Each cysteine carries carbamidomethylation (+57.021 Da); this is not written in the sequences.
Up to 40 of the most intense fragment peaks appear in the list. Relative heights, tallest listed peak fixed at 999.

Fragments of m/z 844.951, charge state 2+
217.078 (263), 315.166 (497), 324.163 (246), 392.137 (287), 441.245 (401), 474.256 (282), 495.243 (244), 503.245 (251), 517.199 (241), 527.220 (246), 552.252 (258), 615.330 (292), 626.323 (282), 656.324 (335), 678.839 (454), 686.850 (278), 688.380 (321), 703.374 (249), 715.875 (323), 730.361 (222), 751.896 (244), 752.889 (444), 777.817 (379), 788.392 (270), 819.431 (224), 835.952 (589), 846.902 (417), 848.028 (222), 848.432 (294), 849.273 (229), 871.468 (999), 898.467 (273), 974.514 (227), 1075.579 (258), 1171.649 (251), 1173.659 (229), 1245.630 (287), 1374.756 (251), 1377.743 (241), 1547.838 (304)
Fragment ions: y9 (1075.579), y11 (1374.756), y12²⁺ (751.896), b3 (315.166), b7 (871.468), b11²⁺ (686.850), y6-H2O (703.374), y10-NH3 (1171.649), prec-H2O²⁺ (835.952)
Plausible peptides:
  SVQWITRPEFQGLK - 90%
Modified residues: none
Elemental formula: C78H121N21O21
Calculated mass: 1687.9046 Da
Cleavages seen: 5 of 13
Precursor neutral mass: 1687.887 Da

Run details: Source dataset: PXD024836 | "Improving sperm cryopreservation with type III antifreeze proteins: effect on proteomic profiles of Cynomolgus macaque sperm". Conditions of this sample: organism: Macaca fascicularis; material: sperm. Enzyme: trypsin. Instrument | timsTOF Pro.